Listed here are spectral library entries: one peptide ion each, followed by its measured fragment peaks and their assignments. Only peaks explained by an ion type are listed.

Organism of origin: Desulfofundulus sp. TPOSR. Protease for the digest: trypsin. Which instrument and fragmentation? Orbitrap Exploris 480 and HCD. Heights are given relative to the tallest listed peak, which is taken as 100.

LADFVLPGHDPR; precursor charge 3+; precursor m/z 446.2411
110.07 : 3 "H immonium"
120.08 : 17 "F immonium"
129.11 : 1 "R immonium"
157.13 : 27 "a2"
175.12 : 8 "y1"
185.13 : 15 "b2"
185.17 : 3 "int(VL-CO)"
187.07 : 2 "int(AD)"
213.16 : 1 "int(VL)"
219.15 : 5 "int(FV-CO)"
235.11 : 12 "int(DF-CO)"
247.15 : 4 "int(FV)"
253.09 : 3 "int(HD)"
255.15 : 3 "y2-NH3"
262.63 : 1 "y4²⁺"
263.10 : 23 "int(DF)"
272.17 : 100 "y2"
292.14 : 2 "int(PGH)"
300.16 : 6 "b3"
310.12 : 2 "int(GHD)"
334.14 : 10 "int(ADF)"
339.67 : 11 "y6²⁺"
362.17 : 15 "int(DFV)"
396.22 : 4 "y7²⁺"
407.17 : 31 "int(PGHD)"
433.21 : 7 "int(ADFV)"
475.26 : 2 "int(DFVL)"
524.27 : 2 "b10-H2O²⁺"
546.29 : 2 "b5"
581.28 : 3 "y5"
661.31 : 2 "y6-NH3"
678.33 : 60 "y6"
791.42 : 12 "y7"
890.49 : 4 "y8"
Probability: 0.99